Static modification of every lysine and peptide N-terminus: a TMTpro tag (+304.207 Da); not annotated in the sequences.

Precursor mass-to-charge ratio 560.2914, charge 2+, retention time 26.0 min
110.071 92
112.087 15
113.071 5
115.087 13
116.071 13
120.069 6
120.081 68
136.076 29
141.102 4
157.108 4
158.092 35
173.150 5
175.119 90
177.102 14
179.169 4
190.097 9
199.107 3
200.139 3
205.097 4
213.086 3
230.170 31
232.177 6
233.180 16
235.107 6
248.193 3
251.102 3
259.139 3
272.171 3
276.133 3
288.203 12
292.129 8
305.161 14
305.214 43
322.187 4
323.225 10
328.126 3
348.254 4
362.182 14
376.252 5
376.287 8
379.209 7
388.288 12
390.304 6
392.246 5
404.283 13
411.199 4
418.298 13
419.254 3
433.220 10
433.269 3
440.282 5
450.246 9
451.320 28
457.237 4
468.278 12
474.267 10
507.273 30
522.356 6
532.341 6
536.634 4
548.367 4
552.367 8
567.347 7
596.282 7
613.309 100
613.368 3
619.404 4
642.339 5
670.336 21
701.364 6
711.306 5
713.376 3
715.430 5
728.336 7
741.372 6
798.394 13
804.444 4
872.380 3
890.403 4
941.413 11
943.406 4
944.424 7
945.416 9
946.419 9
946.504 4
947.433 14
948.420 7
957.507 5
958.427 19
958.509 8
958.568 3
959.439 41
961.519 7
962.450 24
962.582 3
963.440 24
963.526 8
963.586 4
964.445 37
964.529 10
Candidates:
- SDYAGFR [confident, 99%]
Mods: only the fixed ones
Chemical formula: C44[13C]7H75N11[15N]2O15
Monoisotopic mass: 1118.5681 Da
Precursor error: +0.1 ppm
Protein match: Structural maintenance of chromosomes flexible hinge domain-containing protein 1 (SMCHD1, A6NHR9)
Location: 51-57
Taxon: Homo sapiens
Neutral mass: 1118.568 Da
Identified fragments: imm(R-17) (112.087), imm(F) (120.081), imm(Y) (136.076), y1-18 (157.108), y1-17 (158.092), y1 (175.119), internal AGF (276.133), internal YAG (292.129), y2-17 (305.161), tag ion (305.214), y2 (322.187), y3-17 (362.182), y3 (379.209), b1 (392.246), y4-17 (433.220), y4 (450.246), b2 (507.273), y5-17 (596.282), y5 (613.309), a3 (642.339), b3 (670.336), y6-17 (711.306), a4 (713.376), y6 (728.336), b4 (741.372), b5 (798.394)

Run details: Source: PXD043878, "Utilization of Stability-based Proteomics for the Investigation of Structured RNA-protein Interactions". The analysed material came from Homo sapiens. Sample details: strain: LNCaP; material: nuclear lysate. The digestion used trypsin. Mass spectrometer: Orbitrap Exploris 480. Fragmentation method: HCD.